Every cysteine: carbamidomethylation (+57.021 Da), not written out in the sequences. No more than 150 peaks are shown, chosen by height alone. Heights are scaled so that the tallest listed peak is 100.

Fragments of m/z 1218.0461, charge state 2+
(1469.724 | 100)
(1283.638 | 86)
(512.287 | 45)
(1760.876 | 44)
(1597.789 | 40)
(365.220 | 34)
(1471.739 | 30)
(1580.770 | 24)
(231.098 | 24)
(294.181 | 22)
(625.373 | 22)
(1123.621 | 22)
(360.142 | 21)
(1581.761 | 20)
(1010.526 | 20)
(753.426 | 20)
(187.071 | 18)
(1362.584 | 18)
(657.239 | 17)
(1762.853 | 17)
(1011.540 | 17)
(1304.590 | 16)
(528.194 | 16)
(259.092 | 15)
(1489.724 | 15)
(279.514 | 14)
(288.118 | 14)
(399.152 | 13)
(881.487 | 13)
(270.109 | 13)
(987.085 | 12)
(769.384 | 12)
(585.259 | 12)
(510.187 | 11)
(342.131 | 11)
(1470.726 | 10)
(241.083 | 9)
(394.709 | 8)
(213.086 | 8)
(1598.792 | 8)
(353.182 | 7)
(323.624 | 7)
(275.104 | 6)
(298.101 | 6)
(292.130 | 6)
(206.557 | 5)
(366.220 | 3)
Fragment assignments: b2 187.071 | int(ET-H2O) 213.086 | int(ET) 231.098 | int(EE-H2O) 241.083 | int(EE) 259.092 | b3-H2O 270.109 | b3 288.118 | int(YQ) 292.130 | y2 294.181 | int(ETE-H2O) 342.131 | int(ETE) 360.142 | y3 365.220 | y3 iso1 366.220 | b4-H2O 399.152 | y4 512.287 | b5-H2O 528.194 | y5 625.373 | b6-H2O 657.239 | y6 753.426 | y7 881.487 | y8 1010.526 | y9 1123.621 | y10 1283.638 | y11 1469.724 | y11 iso1 1470.726 | y12-NH3 1580.770 | y12-NH3 iso1 1581.761 | y12 1597.789 | y12 iso1 1598.792 | y13 1760.876
Top hit: GETEEEYQWCIEQQLFAFK
Estimated confidence: 99%
Close rivals: -
Modifications: only the fixed ones; Chemical formula: C110H155N25O36S; Mass error: -0.4 ppm; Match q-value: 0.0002; Protein match: Adenosylhomocysteinase (SAH1, P83783); Location: 106-124; Protein's organism: Candida albicans; Order taken from the database: G1-E2, F18-K19

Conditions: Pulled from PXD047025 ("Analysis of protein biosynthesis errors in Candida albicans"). The sample derives from Candida albicans. Sample conditions: strain: T0; genotype: wild type; material: cells; medium: YPD; time: exponential phase (OD 1.0-1.5). Proteolysis was carried out with trypsin. Instrument used: Q Exactive.